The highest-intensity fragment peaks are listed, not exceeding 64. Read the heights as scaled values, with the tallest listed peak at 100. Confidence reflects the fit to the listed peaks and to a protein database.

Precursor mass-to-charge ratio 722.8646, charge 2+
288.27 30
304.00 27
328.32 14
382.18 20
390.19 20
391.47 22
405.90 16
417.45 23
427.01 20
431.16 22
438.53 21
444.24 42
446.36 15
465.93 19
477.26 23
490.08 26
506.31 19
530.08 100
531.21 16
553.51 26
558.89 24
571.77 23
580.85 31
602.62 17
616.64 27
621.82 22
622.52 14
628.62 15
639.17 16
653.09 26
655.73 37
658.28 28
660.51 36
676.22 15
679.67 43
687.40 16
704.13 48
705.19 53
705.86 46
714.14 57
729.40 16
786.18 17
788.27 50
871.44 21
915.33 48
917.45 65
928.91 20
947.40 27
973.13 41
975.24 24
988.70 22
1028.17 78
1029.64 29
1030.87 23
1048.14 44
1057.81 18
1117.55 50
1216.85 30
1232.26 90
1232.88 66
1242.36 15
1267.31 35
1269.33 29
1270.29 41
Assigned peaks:
530.08: y4+
1232.26: y10+
917.45: y7+
714.14: precursor-H2O++
1117.55: y9+
788.27: y6+
915.33: b8+
288.27: y2+
616.64: y10++
786.18: b7+
531.21: y4+ iso1
639.17: b6-H2O+
328.32: b3+
Interpretation: VLDEAEEEIELR [almost certain]
Modified residues: none; Chemical formula: C61H101N15O25; Backbone bonds with an ion: 7 of 11; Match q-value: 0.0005; Neutral mass: 1443.715 Da; Order taken from the database: V1-L2, E4-A5, I9-E10, L11-R12

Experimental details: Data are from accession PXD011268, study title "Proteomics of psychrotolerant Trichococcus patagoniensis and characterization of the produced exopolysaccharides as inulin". Taxon: Trichococcus patagoniensis. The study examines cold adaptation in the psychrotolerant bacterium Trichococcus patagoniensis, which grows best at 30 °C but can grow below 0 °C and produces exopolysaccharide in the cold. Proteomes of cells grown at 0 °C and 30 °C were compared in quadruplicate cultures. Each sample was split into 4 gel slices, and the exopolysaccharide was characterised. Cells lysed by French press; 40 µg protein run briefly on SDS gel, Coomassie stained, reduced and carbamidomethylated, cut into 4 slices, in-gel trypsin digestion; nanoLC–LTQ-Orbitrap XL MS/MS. Conditions of this sample: strain: DSM 18806T; material: cells; treatment: growth at 30 °C; extract: French press lysate, in-gel tryptic digest; fraction: gel slice d. Protease for the digest: trypsin. Fragmentation | CID. Fragment m/z values are accurate only to about 0.5.